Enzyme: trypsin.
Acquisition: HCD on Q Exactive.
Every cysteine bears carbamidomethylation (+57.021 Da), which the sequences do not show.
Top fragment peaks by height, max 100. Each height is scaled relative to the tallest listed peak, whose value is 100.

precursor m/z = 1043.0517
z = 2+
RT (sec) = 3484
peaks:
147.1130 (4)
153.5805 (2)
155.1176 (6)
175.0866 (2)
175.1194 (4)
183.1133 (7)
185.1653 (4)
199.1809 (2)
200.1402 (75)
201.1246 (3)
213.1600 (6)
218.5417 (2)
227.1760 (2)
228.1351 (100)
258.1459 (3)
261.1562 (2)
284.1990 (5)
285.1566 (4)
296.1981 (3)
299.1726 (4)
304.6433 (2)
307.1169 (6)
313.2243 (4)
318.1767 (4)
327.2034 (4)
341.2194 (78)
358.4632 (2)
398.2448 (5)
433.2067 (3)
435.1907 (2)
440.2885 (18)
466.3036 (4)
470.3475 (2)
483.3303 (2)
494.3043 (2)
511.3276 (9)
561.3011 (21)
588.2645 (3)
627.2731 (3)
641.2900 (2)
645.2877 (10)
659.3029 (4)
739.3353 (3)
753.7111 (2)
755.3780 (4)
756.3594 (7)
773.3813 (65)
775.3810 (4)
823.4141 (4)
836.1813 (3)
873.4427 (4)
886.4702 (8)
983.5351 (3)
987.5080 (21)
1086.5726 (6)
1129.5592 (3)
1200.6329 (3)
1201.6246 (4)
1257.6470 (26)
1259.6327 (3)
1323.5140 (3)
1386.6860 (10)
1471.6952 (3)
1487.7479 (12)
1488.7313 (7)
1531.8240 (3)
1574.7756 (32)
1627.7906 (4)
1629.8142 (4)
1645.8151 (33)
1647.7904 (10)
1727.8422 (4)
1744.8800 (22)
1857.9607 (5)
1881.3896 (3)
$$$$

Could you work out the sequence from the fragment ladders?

A neutral mass of 2084.089 Da follows from the precursor at m/z 1043.0517 with charge 2+.

y-ion series, C-terminus onward, starting at 19.018 (water plus a proton):
y1 147.1130: +128.0952 = K
y(n) 561.3011: +414.1881 = a gap of unknown composition
y(n) 773.3813: +212.0802 = a gap that fits D + P (order open)
y(n) 886.4702: +113.0889 = L/I
y(n) 987.5080: +101.0378 = T
y(n) 1086.5726: +99.0646 = V
y(n) 1200.6329: +114.0603 = N
y(n) 1257.6470: +57.0141 = G
y(n) 1386.6860: +129.0390 = E
y(n) 1487.7479: +101.0619 = T
y(n) 1574.7756: +87.0277 = S
y(n) 1645.8151: +71.0395 = A
y(n) 1744.8800: +99.0649 = V
y(n) 1857.9607: +113.0807 = L/I
Going from the last y ion to the whole peptide (MH+): 227.14 = a gap that fits A + R, or L/I + N, or Q + V (order open)

b series, N-terminal end first, starting from the mass of a proton (1.007):
b2 228.1351: +227.1278 = a gap that fits A + R, or L/I + N, or Q + V (order open)
b3 341.2194: +113.0843 = L/I
b4 440.2885: +99.0691 = V
b5 511.3276: +71.0391 = A

Together the steps give <gap 227.1278>LVASTEGNVTL<gap 212.0802><gap 414.1881>K, with each open stretch written as its mass. Each L may be isoleucine.

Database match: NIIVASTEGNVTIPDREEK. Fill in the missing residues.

The gap of 227.1278 is NI, calculated 227.127.
The gap of 212.0802 is PD, calculated 212.080.
The gap of 414.1881 is REE, calculated 414.186.
The whole peptide comes to 2084.075 Da, against 2084.089 measured.

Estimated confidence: near certain
Matched peaks: y1+ 147.1130; y4+ 561.3011; y6+ 773.3813; y7+ 886.4702; y8+ 987.5080; y9+ 1086.5726; y10+ 1200.6329; y11+ 1257.6470; y12+ 1386.6860; y13+ 1487.7479; y14+ 1574.7756; y15+ 1645.8151; y15++ 823.4141; y16+ 1744.8800; y17+ 1857.9607; b2+ 228.1351; b3+ 341.2194; b4+ 440.2885; b5+ 511.3276; y2-H2O+ 258.1459; y5-NH3+ 659.3029; y6-H2O+ 755.3780; y6-NH3+ 756.3594; y15-H2O+ 1627.7906; y16-NH3+ 1727.8422; b5-NH3+ 494.3043; a2+ 200.1402; a3+ 313.2243; a5+ 483.3303; int VT-H2O 183.1133; int IV-CO 185.1653; int II-CO 199.1809; int VT 201.1246; int IV 213.1600; int II 227.1760; int IVA 284.1990; int PDREE 627.2731